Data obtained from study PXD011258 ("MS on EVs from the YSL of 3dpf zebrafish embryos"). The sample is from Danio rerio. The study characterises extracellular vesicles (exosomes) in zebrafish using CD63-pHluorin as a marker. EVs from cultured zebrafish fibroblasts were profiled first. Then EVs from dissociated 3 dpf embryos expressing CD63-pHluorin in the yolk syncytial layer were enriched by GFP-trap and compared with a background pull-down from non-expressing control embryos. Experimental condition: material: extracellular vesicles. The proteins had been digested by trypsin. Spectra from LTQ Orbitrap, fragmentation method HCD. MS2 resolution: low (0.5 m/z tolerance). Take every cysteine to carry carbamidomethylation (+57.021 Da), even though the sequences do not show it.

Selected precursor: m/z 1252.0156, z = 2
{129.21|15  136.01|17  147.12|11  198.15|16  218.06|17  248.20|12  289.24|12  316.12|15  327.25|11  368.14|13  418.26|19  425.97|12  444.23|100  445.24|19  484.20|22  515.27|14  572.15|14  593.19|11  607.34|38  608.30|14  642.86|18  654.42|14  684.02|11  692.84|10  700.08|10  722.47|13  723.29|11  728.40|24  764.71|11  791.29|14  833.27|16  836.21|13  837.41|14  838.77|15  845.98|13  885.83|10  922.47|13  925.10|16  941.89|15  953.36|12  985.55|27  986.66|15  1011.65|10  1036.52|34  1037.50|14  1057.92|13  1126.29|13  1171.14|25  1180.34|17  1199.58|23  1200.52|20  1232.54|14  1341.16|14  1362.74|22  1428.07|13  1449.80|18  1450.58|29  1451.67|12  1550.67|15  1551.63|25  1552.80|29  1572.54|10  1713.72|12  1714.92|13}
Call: GCAEGDEAYTSYYNEADYPVTK
Certainty: near certain, 99%
Precursor error: -0.1 ppm
Explained intensity: 44%
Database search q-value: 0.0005
Observed mass: 2502.017 Da
Ion assignments:
y1 147.12
y2 248.20
y4 444.23
y5 607.34
y6 722.47
y8 922.47
y9 1036.52
y10 1199.58
y11 1362.74
y12 1449.80
y13 1550.67
y14 1713.72
b2 218.06
b3 289.24
b4 418.26
b9 953.36
y1-H2O 129.21
b6-H2O 572.15
immonium Y 136.01
y4 13C 445.24
y5 13C 608.30
y9 13C 1037.50
y10 13C 1200.52